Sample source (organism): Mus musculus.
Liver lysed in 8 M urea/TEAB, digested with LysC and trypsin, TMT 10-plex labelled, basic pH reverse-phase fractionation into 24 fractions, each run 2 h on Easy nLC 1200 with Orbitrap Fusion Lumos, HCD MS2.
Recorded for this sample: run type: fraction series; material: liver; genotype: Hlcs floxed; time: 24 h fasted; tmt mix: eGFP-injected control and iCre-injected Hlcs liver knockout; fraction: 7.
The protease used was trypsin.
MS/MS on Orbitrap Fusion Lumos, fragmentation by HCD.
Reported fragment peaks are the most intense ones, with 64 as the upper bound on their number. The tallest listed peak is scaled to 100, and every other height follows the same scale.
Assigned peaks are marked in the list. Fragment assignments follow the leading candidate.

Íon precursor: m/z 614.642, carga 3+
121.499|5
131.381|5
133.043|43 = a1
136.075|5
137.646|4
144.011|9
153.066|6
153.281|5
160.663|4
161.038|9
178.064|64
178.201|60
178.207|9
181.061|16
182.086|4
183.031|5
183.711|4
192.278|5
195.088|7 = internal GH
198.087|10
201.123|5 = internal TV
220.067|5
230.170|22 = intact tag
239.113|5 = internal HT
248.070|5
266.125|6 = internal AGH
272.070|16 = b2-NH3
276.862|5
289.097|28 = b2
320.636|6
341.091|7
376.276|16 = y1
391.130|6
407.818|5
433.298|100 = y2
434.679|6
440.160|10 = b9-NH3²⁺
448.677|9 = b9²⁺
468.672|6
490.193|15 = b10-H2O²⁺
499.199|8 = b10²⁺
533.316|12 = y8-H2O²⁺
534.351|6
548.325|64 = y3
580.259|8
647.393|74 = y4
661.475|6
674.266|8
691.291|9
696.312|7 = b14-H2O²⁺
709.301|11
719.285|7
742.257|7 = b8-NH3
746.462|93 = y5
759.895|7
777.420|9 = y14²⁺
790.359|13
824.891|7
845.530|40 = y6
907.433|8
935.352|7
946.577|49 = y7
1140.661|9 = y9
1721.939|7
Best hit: C[+57.0215]QGGNNAGHTVVVDGK[+229.1629]
Reliability: 99%
Alternative assignments: none
Mods: carbamidomethylation on C1 and a TMT 6/10/11-plex tag on K16
Theoretical neutral mass: 1840.9053 Da
Intensity explained: 63%
Cleavages seen: 9 of 15
Protein match: Adenylosuccinate synthetase isozyme 1 (Adss1, P28650)
Position in protein: 63-78
Organism: Mus musculus
Measured neutral mass: 1840.904 Da